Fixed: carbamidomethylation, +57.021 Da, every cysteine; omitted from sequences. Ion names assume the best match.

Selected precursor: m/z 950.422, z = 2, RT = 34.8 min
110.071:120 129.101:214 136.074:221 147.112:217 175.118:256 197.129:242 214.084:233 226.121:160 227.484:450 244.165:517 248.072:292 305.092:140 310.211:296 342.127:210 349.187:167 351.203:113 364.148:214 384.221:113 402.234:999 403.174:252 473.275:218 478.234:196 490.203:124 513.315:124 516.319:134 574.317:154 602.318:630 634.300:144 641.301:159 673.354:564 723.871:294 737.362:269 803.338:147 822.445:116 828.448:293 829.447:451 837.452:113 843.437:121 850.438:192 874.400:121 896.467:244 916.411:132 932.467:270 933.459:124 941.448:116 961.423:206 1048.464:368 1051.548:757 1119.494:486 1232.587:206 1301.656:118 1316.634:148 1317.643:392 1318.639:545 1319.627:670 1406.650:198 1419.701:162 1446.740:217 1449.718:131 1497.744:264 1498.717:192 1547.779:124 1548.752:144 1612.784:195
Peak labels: y1 = 147.112, y3 = 351.203, y8 = 874.400, y9 = 961.423, y10 = 1048.464, y11 = 1119.494, y12 = 1232.587, y13 = 1319.627, y14 = 1406.650
Putative peptide: MSSSTSSLASSSSFSDGFK [0.99]
Mods: none
Molecular formula: C78H122N20O33S
Calculated monoisotopic mass: 1898.8204 Da
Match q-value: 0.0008
Organism: Bos taurus
Precursor neutral mass: 1898.829 Da

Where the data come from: Sample: Bos taurus. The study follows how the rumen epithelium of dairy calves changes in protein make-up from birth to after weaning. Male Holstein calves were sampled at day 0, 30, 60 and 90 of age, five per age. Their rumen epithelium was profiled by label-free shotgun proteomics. Sample details: strain: Holstein; material: rumen epithelium. Peptides were produced with trypsin as the protease. Fragmentation: HCD; instrument: Q Exactive HF.